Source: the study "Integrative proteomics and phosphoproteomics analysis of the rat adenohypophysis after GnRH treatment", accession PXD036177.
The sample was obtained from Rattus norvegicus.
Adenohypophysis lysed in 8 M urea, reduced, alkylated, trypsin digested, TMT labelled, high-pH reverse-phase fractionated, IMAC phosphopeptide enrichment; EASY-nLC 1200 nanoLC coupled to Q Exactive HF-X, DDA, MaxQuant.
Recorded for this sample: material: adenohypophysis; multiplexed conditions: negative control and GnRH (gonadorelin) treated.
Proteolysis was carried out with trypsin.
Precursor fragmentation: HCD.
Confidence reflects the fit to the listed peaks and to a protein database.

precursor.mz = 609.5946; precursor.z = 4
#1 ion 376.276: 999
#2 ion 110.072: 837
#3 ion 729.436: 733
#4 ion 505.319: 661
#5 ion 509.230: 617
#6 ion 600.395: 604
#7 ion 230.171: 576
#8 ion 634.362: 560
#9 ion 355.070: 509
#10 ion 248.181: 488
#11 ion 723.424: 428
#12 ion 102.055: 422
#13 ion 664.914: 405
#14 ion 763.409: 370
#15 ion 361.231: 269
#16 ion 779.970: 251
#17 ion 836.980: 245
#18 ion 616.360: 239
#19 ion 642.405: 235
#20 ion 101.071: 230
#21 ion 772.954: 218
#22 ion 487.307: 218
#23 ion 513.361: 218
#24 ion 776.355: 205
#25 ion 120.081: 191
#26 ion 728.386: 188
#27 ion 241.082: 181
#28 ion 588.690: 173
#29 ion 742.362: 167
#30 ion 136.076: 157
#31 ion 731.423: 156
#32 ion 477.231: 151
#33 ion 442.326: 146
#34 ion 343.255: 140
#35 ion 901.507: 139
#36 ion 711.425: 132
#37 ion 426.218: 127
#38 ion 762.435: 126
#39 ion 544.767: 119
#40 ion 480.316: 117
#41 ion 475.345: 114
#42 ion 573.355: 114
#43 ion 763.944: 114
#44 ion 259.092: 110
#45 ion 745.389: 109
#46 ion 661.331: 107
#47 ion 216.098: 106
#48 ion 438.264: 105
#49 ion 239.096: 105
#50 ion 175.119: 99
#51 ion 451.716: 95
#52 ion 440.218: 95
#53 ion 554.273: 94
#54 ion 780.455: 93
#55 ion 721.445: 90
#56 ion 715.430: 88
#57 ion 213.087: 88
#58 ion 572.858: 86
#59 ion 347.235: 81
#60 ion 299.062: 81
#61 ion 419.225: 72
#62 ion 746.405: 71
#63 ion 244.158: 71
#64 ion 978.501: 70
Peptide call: [TMT6plex]-LVAESLK[TMT6plex]EESQEEEK[TMT6plex] (confidence 99%)
Monoisotopic mass: 2434.3411 Da
Cleavages seen: 13 of 14
Taxon: Rattus norvegicus
What each peak is: 101.07 (Imm-Q), 102.06 (Imm-E), 216.10 (internal SQ), 230.17 (tag ion), 241.08 (internal EE-H2O), 244.16 (y2-H2O²⁺), 259.09 (internal EE), 343.26 (b1), 376.28 (y1), 442.33 (b2), 487.31 (y2-H2O), 505.32 (y2), 513.36 (b3), 554.27 (y7²⁺), 600.40 (b7²⁺), 634.36 (y3), 642.41 (b4), 664.91 (b8²⁺), 711.43 (b5-H2O), 729.44 (b5), 745.39 (y4-H2O), 763.41 (y4), 763.94 (b10-H2O²⁺), 772.95 (b10²⁺), 836.98 (b11²⁺), 901.51 (b12²⁺), 978.50 (y6)